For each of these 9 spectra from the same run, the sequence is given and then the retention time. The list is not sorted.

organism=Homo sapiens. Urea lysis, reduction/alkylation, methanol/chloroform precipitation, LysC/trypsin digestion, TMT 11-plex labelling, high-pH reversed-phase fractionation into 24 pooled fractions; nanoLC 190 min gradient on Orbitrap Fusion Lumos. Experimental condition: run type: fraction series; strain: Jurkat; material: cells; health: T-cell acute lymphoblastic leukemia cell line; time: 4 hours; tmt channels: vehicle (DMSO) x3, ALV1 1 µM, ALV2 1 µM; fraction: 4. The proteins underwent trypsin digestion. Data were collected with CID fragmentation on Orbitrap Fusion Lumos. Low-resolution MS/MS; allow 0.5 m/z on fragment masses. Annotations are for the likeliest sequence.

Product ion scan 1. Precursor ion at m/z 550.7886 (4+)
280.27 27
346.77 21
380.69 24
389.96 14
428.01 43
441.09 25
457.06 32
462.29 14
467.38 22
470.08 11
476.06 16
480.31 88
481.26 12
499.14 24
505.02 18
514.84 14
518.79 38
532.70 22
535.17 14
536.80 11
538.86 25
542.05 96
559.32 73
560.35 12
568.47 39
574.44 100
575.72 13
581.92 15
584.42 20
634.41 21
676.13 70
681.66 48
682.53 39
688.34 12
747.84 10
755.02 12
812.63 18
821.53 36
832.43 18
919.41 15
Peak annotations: y4 at 462.29, y5 at 559.32, y6 at 688.34, y8 at 832.43, y9 at 919.41, y12++ at 634.41, y14++ at 755.02, y15+++ at 542.05, y16+++ at 574.44, b2 at 480.31, b4++ at 346.77, b6++ at 467.38, b8++ at 584.42, b9+++ at 428.01, b10+++ at 457.06, b11+++ at 476.06, b13++ at 821.53, b12-H2O++ at 747.84, y5++ or b3-H2O++ at 280.27, b17+++ or b10-H2O++ at 676.13, y15++ or b13-H2O++ at 812.63, b2 isotope at 481.26, y5 isotope at 560.35
Interpretation: (tmt)-IHPDLQPHNSGSEPSLSR
Confidence: very high, 99%
Runners-up: none
Recorded at 28.2 min

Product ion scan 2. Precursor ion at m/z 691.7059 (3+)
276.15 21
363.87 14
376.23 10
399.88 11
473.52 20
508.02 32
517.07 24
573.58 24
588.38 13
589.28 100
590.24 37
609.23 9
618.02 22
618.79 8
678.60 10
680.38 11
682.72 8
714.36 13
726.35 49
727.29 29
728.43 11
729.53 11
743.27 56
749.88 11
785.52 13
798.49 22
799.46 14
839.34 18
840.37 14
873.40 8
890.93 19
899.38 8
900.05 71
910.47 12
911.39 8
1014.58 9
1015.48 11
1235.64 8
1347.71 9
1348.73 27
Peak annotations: y2 at 276.15, y5 at 589.28, y6 at 726.35, y6++ at 363.87, y7 at 839.34, y8 at 910.47, y16++ at 873.40, b4 at 588.38, b6 at 798.49, b6++ at 399.88, b7++ at 473.52, b8++ at 517.07, b10++ at 618.02, b11 at 1347.71, b15++ at 899.38, b8-H2O at 1014.58, b8-H2O++ at 508.02, b9-H2O++ at 573.58, y13++ or b12++ at 743.27, b15-H2O++ or b15-NH3++ at 890.93, y5 isotope at 590.24, y6 isotope at 727.29, b6 isotope at 799.46, y8 isotope at 911.39
Interpretation: (tmt)-VTTGPIFSMALHPSETR
Confidence: very high, 99%
Runners-up: none
Recorded at 121.8 min

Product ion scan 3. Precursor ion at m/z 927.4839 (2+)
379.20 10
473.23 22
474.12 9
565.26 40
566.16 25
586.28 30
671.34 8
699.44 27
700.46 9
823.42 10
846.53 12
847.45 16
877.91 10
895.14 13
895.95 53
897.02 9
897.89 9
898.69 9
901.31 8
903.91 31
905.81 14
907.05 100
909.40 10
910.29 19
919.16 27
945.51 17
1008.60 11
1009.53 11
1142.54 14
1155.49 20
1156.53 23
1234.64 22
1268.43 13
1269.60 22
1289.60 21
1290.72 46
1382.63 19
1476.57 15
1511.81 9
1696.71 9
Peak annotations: y3 at 379.20, y5 at 565.26, y8 at 909.40, y9 at 1008.60, y10 at 1155.49, b2 at 473.23, b3 at 586.28, b4 at 699.44, b5 at 846.53, b6 at 945.51, b9 at 1289.60, b8-H2O at 1156.53, a4 at 671.34, b2 isotope at 474.12, b4 isotope at 700.46
Interpretation: (tmt)-NEILFVTQDGEGFR
Confidence: very high, 99%
Runners-up: none
Recorded at 132.0 min

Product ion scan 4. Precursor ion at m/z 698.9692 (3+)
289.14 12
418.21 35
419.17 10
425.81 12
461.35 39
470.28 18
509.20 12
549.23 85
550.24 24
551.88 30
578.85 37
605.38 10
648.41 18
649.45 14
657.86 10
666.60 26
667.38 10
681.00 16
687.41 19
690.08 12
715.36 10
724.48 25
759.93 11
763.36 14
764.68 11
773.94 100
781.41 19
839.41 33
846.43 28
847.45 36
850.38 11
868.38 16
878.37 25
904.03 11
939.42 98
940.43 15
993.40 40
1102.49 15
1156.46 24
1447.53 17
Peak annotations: y2 at 289.14, y3 at 418.21, y4 at 549.23, y5 at 648.41, y6 at 763.36, y7 at 878.37, y8 at 993.40, y9 at 1156.46, y9++ at 578.85, b4 at 781.41, b5 at 868.38, b6 at 939.42, b6++ at 470.28, b7 at 1102.49, b7++ at 551.88, b9++ at 666.60, b10 at 1447.53, b10++ at 724.48, b11++ at 773.94, b12++ at 839.41, b13++ at 904.03, y10-H2O++ at 605.38, b5-H2O at 850.38, y11++ or b9-H2O++ at 657.86, y12++ or b10-H2O++ at 715.36, y3 isotope at 419.17, y4 isotope at 550.24, b6 isotope at 940.43
Interpretation: (tmt)-SYWDSAYDDDVMENR
Confidence: very high, 99%
Runners-up: none
Recorded at 91.4 min

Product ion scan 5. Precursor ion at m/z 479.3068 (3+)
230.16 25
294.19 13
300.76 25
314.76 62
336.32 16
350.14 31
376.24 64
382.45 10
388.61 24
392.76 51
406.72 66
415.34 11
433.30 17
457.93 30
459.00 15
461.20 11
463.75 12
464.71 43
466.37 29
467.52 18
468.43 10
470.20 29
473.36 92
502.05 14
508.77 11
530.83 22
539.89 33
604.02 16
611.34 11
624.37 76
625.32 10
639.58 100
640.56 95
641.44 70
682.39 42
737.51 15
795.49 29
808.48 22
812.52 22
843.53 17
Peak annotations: y1 at 376.24, y3 at 624.37, y4 at 737.51, y5 at 808.48, b3++ at 314.76, b4++ at 350.14, b5 at 812.52, b5++ at 406.72, b7++ at 530.83, b3-NH3 at 611.34, parent-H2O+++ at 473.36, y3 isotope at 625.32
Interpretation: (tmt)-RLEALFTK(tmt)
Confidence: very high, 99%
Runners-up: none
Recorded at 87.0 min

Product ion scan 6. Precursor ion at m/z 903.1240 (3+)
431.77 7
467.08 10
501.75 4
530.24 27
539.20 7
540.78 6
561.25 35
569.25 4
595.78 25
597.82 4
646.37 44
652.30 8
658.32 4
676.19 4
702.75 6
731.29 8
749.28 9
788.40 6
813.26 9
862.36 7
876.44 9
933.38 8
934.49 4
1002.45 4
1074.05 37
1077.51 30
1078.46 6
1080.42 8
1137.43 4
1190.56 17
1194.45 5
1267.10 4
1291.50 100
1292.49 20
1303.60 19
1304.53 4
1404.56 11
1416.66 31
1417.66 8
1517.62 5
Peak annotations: y5 at 676.19, y6 at 813.26, y9 at 1080.42, y9++ at 540.78, y10 at 1137.43, y10++ at 569.25, y11 at 1194.45, y11++ at 597.82, y12 at 1291.50, y12++ at 646.37, y13 at 1404.56, y13++ at 702.75, y14 at 1517.62, b4 at 749.28, b5 at 862.36, b6 at 933.38, b6++ at 467.08, b8 at 1077.51, b9 at 1190.56, b9++ at 595.78, b10 at 1303.60, b10++ at 652.30, b11 at 1416.66, b19++ at 1074.05, b22++ at 1267.10, y5-H2O at 658.32, b4-H2O at 731.29, b7-H2O at 1002.45, y4 or a3 at 561.25, b6 isotope at 934.49, b8 isotope at 1078.46, y12 isotope at 1292.49, b10 isotope at 1304.53, b11 isotope at 1417.66
Interpretation: (tmt)-VMEC(cam)LASGILLPGGPGLHDPC(cam)ER
Confidence: very high, 99%
Runners-up: none
Recorded at 181.0 min

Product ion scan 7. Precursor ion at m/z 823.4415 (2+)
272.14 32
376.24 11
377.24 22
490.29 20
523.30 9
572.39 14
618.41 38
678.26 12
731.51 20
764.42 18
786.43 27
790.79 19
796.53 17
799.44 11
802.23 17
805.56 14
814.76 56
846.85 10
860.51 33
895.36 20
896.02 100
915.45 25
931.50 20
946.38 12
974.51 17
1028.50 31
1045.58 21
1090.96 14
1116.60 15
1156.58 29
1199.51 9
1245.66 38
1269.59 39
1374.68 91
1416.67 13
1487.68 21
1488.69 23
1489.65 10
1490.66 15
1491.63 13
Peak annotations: y2 at 272.14, y7 at 786.43, y8 at 915.45, y9 at 1028.50, y10 at 1156.58, y11 at 1269.59, b1 at 377.24, b2 at 490.29, b3 at 618.41, b4 at 731.51, b5 at 860.51, b6 at 974.51, b7 at 1045.58, b8 at 1116.60, b9 at 1245.66, b10 at 1374.68, parent-H2O++ at 814.76
Interpretation: (tmt)-FLQIENAAEEPR
Confidence: very high, 99%
Runners-up: none
Recorded at 97.7 min

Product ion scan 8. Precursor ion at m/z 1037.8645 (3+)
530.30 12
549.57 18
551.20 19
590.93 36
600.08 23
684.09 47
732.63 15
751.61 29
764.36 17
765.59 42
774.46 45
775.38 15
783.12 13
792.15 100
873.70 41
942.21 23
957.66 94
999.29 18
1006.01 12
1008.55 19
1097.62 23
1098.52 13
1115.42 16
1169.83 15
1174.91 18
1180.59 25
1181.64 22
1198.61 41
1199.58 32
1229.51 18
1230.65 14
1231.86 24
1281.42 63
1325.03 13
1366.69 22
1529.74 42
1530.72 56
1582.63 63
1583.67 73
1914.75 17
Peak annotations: y5 at 551.20, y7 at 764.36, y10 at 1115.42, y11 at 1229.51, y14 at 1582.63, y14++ at 792.15, y15++ at 873.70, y17++ at 957.66, y21++ at 1169.83, b2 at 530.30, b4 at 774.46, b7 at 1097.62, b7++ at 549.57, b8 at 1198.61, b8++ at 600.08, b10 at 1366.69, b10++ at 684.09, b11 at 1529.74, b11++ at 765.59, b14++ at 942.21, b18++ at 1174.91, b19++ at 1231.86, b20++ at 1281.42, b21++ at 1325.03, b8-H2O at 1180.59, b4 isotope at 775.38, b7 isotope at 1098.52, b8-H2O isotope at 1181.64, b8 isotope at 1199.58, y11 isotope at 1230.65, y14 isotope at 1583.67
Interpretation: (tmt)-YHLMPIITPAYPQQNSTYNVSTSTR
Confidence: very high, 99%
Runners-up: none
Recorded at 135.6 min

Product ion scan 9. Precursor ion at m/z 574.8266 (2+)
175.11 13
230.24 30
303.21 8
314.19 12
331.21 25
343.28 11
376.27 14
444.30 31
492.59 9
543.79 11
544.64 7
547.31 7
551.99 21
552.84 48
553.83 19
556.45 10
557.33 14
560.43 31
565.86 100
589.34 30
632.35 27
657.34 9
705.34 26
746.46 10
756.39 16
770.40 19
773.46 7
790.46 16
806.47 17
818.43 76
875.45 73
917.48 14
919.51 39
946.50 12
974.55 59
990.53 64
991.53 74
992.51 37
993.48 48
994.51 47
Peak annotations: y1 at 175.11, y6 at 705.34, y7 at 818.43, b2 at 444.30, b4 at 632.35, b6 at 875.45, b7 at 974.55, y3-NH3 at 314.19, a1 at 303.21, a3 at 547.31, a5 at 790.46, a7 at 946.50, y3 or b1 at 331.21, b3-H2O or y5-NH3 at 557.33, parent-H2O++ at 565.86
Interpretation: (tmt)-TLMGWGVR
Confidence: very high, 99%
Runners-up: none
Recorded at 92.4 min